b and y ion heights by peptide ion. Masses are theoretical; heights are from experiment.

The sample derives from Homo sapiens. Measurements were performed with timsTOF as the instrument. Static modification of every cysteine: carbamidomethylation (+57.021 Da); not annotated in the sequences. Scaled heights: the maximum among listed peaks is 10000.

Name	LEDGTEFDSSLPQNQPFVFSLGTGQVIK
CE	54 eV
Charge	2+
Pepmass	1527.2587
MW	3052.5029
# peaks
544.345 -> 3152 = y5
702.414 -> 8154 = y7
815.499 -> 5327 = y8
902.531 -> 6089 = y9
907.368 -> 10000 = b8
1081.432 -> 6738 = b10
1194.516 -> 5220 = b11
1392.789 -> 6846 = y13
END

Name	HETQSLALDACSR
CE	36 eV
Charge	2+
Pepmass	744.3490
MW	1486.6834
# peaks
267.109 -> 9419 = b2
493.219 -> 4167 = y4
496.215 -> 5918 = b4
583.247 -> 2917 = b5
696.331 -> 6084 = b6
721.330 -> 3501 = y6
767.368 -> 7002 = b7
792.367 -> 4666 = y7
905.451 -> 4666 = y8
992.483 -> 4084 = y9
995.479 -> 3667 = b9
1120.542 -> 10000 = y10
1221.589 -> 5752 = y11
END

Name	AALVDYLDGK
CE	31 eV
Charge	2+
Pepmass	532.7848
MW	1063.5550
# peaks
432.245 -> 3389 = y4
595.309 -> 9663 = y5
710.336 -> 4478 = y6
809.404 -> 10000 = y7
922.488 -> 1506 = y8
END

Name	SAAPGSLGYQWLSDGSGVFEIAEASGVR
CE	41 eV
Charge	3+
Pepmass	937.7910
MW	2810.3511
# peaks
274.187 -> 3606 = y2
327.166 -> 1584 = b4
331.209 -> 2515 = y3
401.725 -> 3362 = y8(2+)
418.241 -> 2295 = y4
471.220 -> 3362 = b6
489.278 -> 2323 = y5
539.780 -> 3088 = y10(2+)
584.304 -> 2158 = b7
618.321 -> 3032 = y6
641.325 -> 2213 = b8
689.358 -> 10000 = y7
790.881 -> 2568 = y16(2+)
802.442 -> 3196 = y8
804.389 -> 1120 = b9
931.484 -> 5054 = y9
932.447 -> 3716 = b10
940.463 -> 1694 = y18(2+)
1004.492 -> 1721 = y19(2+)
1078.553 -> 8115 = y10
1086.024 -> 3633 = y20(2+)
1114.535 -> 1639 = y21(2+)
1118.526 -> 1968 = b11
1171.077 -> 2678 = y22(2+)
1177.621 -> 2158 = y11
1214.593 -> 1257 = y23(2+)
1231.611 -> 1639 = b12
1234.643 -> 1613 = y12
1291.630 -> 2050 = y25(2+)
1318.643 -> 1476 = b13
1321.675 -> 1202 = y13
1378.696 -> 1913 = y14
1433.670 -> 929 = b14
1490.691 -> 1257 = b15
1577.723 -> 1257 = b16
1580.755 -> 1666 = y16
1634.745 -> 2323 = b17
END

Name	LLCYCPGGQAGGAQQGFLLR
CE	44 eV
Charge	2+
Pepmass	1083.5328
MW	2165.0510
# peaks
550.269 -> 6958 = b4
710.300 -> 8408 = b5
733.436 -> 9277 = y6
921.396 -> 10000 = b8
1046.574 -> 6230 = y10
1049.454 -> 9712 = b9
1117.611 -> 4058 = y11
1120.491 -> 8843 = b10
1177.513 -> 6812 = b11
1234.534 -> 7534 = b12
1456.766 -> 6665 = y15
END